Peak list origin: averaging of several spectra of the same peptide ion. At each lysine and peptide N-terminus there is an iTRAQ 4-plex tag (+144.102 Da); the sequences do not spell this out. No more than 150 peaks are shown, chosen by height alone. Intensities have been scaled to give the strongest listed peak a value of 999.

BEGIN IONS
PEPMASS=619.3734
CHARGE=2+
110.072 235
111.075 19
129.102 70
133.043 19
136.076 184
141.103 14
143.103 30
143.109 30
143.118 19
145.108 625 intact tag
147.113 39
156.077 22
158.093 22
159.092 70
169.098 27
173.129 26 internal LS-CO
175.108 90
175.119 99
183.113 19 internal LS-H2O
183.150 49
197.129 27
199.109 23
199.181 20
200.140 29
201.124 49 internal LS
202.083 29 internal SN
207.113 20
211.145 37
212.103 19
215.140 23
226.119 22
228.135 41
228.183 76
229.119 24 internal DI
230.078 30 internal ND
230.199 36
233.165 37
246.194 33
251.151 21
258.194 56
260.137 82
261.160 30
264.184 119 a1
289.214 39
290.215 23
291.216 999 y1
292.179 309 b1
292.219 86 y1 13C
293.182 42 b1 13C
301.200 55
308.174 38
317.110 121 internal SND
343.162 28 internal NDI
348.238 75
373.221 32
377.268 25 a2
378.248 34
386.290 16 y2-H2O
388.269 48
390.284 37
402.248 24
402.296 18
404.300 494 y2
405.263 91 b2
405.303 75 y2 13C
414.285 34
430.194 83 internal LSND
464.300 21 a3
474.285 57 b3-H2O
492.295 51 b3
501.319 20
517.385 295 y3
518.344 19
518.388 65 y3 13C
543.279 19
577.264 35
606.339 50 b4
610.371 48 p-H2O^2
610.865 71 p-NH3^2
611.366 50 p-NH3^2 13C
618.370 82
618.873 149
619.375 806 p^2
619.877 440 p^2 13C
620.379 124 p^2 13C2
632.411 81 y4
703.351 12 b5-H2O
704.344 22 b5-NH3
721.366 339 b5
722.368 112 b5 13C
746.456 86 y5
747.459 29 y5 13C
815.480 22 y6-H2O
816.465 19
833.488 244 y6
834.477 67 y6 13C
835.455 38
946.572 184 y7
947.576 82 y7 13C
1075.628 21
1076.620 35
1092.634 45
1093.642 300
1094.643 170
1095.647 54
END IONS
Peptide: FLSNDILK, probability 99%
Modified residues: only the fixed ones
Chemical formula: C52[13C]6H96N12[15N]2O15
Calculated monoisotopic mass: 1236.7322 Da
Backbone bonds with an ion: 7 of 7
Residues whose order the peaks leave open: none

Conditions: Sample from Plasmodium falciparum. Fragmentation by HCD.